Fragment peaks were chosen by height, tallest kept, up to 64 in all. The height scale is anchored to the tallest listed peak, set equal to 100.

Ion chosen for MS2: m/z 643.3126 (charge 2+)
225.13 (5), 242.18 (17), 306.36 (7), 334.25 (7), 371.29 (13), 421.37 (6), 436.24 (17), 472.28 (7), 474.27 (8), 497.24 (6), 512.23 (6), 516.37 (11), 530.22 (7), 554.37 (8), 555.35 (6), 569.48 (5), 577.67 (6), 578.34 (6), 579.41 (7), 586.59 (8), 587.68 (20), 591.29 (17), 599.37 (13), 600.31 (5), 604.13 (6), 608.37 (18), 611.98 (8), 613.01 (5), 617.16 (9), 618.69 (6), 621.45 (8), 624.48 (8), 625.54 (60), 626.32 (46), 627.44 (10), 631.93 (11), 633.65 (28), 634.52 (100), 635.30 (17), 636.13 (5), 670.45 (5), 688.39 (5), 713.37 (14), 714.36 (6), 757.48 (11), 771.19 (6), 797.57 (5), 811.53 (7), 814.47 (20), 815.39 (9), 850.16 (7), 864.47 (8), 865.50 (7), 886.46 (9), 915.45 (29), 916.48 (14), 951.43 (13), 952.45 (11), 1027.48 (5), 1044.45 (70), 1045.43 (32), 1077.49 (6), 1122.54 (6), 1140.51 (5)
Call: LQETTNYNFR
Posterior probability: 99%
Mods: none; Formula: C56H84N16O19; Theoretical neutral mass: 1284.6099 Da; Precursor mass error: +0.6 ppm; Bond coverage: 6 of 9; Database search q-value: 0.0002; Precursor neutral mass: 1284.611 Da
Peak labels: 634.52: p-H2O^2+, 1044.45: y8, 1045.43: y8 isotope, 915.45: y7, 814.47: y6, 242.18: b2, 436.24: y3, 713.37: y5, 916.48: y7 isotope, 371.29: b3, 599.37: y4, 815.39: y6 isotope, 472.28: b4, 714.36: y5 isotope, 1027.48: y8-NH3, 670.45: b6-NH3, 600.31: y4 isotope, 225.13: b2-NH3

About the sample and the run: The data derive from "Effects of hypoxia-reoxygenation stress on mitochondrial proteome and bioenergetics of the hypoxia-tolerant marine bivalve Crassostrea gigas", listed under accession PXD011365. Organism: Magallana gigas. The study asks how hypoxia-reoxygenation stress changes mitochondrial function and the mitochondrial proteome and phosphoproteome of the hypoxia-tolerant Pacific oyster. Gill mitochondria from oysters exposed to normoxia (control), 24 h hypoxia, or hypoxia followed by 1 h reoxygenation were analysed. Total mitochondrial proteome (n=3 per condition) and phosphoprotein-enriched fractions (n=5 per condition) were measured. The sample: material: gill mitochondria; extract: phosphoprotein-enriched mitochondrial proteins. Protease used: trypsin. Fragment m/z values are accurate only to about 0.5.